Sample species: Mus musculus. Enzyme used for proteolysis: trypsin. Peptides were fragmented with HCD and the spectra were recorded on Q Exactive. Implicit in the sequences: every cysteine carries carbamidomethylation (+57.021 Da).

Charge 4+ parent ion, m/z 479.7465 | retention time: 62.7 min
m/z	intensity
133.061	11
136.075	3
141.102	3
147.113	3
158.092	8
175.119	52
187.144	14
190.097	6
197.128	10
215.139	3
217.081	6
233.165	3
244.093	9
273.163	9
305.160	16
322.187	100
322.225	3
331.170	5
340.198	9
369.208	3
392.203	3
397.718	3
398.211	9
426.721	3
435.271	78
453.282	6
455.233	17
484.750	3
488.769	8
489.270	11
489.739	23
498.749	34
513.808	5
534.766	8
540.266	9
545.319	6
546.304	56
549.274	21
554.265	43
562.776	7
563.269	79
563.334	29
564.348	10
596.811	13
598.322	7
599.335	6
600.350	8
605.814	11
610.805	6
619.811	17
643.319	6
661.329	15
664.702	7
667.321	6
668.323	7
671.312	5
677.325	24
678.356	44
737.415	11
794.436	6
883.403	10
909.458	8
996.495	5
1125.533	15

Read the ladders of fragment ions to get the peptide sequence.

With m/z 479.7465 and charge 4+, the precursor has a neutral mass of 1914.957 Da.

y series, C-terminal residue first, counted from water plus a proton (19.018):
y1 175.119: +156.101 = R
y2 322.187: +147.068 = F
y3 435.271: +113.084 = L/I
y4 563.334: +128.063 = Q
y5 678.356: +115.022 = D
What is left from the last y ion to MH+: 1237.61 = unidentified residues

b ions read from the N-terminal end; the starting point is a proton (1.007):
b(n) 340.198: +339.191 = unidentified residues
b(n) 453.282: +113.084 = L/I
b(n) 600.350: +147.068 = F
b(n) 737.415: +137.065 = H
b(n) 794.436: +57.021 = G
b(n) 909.458: +115.022 = D
b(n) 996.495: +87.037 = S
b(n) 1125.533: +129.038 = E

The complement of y 678.356 lies 113.08 from b 1125.533: L/I

These steps get as far as [339.191 Da]LFHGDSELDQLFR, leaving the gaps open. Mass does not tell L from I, so L stands for either.

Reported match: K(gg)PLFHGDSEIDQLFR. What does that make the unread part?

Gap 339.191 -> K(gg)P (339.191)
The whole peptide comes to 1914.959 Da, against 1914.957 measured.

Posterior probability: 99%
Fragment matches: 175.119 -> y1 +R; 322.187 -> y2 +F; 435.271 -> y3 +L; 563.334 -> y4 +Q; 678.356 -> y5 +D; 340.198 -> b2 +K(gg)P; 453.282 -> b3 +L; 600.350 -> b4 +F; 737.415 -> b5 +H; 369.208 -> b5++; 794.436 -> b6 +G; 397.718 -> b6++; 909.458 -> b7 +D; 455.233 -> b7++; 996.495 -> b8 +S; 498.749 -> b8++; 1125.533 -> b9 +E; 563.269 -> b9++; 619.811 -> b10++ +I; 677.325 -> b11++ +D; 158.092 -> y1-NH3; 305.160 -> y2-NH3; 545.319 -> y4-H2O; 546.304 -> y4-NH3; 661.329 -> y5-NH3; 331.170 -> y5-NH3++; 489.739 -> b8-H2O++; 554.265 -> b9-H2O++; 610.805 -> b10-H2O++; 668.323 -> b11-H2O++; 217.081 -> int SE; 244.093 -> int DQ; 667.321 -> int PLFHGD